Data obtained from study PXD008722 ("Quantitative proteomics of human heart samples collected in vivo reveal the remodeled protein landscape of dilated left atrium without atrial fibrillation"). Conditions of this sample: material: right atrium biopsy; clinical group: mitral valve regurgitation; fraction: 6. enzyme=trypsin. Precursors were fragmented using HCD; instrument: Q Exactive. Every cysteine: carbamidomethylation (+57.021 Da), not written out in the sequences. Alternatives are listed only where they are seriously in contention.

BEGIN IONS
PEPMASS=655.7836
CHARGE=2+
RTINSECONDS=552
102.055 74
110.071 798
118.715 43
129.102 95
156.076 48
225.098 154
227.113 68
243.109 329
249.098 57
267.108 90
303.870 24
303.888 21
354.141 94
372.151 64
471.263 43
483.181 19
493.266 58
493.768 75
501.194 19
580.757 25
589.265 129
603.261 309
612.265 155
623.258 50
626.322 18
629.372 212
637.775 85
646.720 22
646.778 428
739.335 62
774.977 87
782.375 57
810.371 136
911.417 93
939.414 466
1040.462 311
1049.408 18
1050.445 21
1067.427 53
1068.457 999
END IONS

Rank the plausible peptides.
SRSFSSSAEEHS [almost certain, 99%]

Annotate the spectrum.
imm(E) 102.055, imm(H) 110.071, y2-H2O 225.098, b2-NH3 227.113, y2 243.109, internal-EH-H2O 249.098, internal-EH 267.108, y3-H2O 354.141, y3 372.151, y4-H2O 483.181, y4 501.194, b11++ 603.261, y11++ 612.265, precursor-H2O++ 646.778, b7 739.335, a8 782.375, b8 810.371, a9 911.417, b9 939.414, a10 1040.462, y10-H2O 1049.408, b10-H2O 1050.445, y10 1067.427, b10 1068.457

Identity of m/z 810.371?
The identity of the m/z 810.371 peak is b8: the first 8 residues (SRSFSSSA), charge 1+.